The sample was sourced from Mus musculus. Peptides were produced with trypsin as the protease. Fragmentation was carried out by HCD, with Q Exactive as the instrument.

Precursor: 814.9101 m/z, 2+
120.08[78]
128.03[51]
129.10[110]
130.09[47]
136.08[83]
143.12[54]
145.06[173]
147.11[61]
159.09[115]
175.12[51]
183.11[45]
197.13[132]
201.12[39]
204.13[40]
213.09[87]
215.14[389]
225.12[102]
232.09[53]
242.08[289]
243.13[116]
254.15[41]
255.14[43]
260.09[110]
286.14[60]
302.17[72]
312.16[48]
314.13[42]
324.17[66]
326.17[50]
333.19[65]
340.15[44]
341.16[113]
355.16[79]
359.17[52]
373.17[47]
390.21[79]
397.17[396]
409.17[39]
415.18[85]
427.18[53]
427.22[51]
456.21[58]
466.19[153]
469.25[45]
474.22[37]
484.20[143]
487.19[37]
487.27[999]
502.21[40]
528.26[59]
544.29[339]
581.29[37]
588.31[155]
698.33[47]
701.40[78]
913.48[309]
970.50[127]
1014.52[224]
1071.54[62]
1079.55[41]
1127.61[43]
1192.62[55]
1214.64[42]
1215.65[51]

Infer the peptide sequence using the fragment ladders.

Charge 2+ and m/z 814.9101 put the neutral mass of the precursor at 1627.806 Da.

Here is the y series, read from the C-terminus and starting from water plus a proton (19.018):
y1 147.11: +128.09 = K
y2 333.19: +186.08 = W
y3 390.21: +57.02 = G
y4 487.27: +97.06 = P
y5 588.31: +101.04 = T
y6 701.40: +113.09 = L/I
y8 913.48: +212.08 = a gap that fits D + P (order open)
y9 1014.52: +101.04 = T
y10 1127.61: +113.09 = L/I
y11 1214.64: +87.03 = S
MH+ - last y ion: 414.17 = an open gap

b ladder, read from the N-terminal end, beginning with a proton (1.007):
b2 243.13: +242.12 = a gap that fits E + L/I, or K + N (order open)
b3 415.18: +172.05 = D(+57.02)
b4 502.21: +87.03 = S

Partial sequence: [gap 242.12]D(cam)SLT[gap 212.08]LTPGWK. L = Leu or Ile.

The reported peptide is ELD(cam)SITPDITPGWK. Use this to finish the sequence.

Gap 242.12 -> EL (242.127)
Gap 212.08 -> PD (212.080)
The peptide's calculated mass is 1627.809 Da.

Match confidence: high
What each peak is: y1-18 129.10, y1-17 130.09, y1 147.11, imm W 159.09, internal-SI-18 183.11, internal-SI 201.12, internal-PD 213.09, a2 215.14, b2-18 225.12, internal-D(cam)S-28 232.09, internal-D(cam)S-18 242.08, b2 243.13, internal-D(cam)S 260.09, internal-LD(cam) 286.14, internal-SIT 302.17, internal-TPD 314.13, internal-PDI 326.17, y2 333.19, internal-PGW 341.16, y3 390.21, b3-18 397.17, b3 415.18, y4-18 469.25, a4 474.22, b4-18 484.20, y4 487.27, b4 502.21, internal-PDITPG 581.29, y5 588.31, b6-18 698.33, y6 701.40, y8 913.48, y9 1014.52, y10 1127.61, y11 1214.64, y11 M+1 1215.65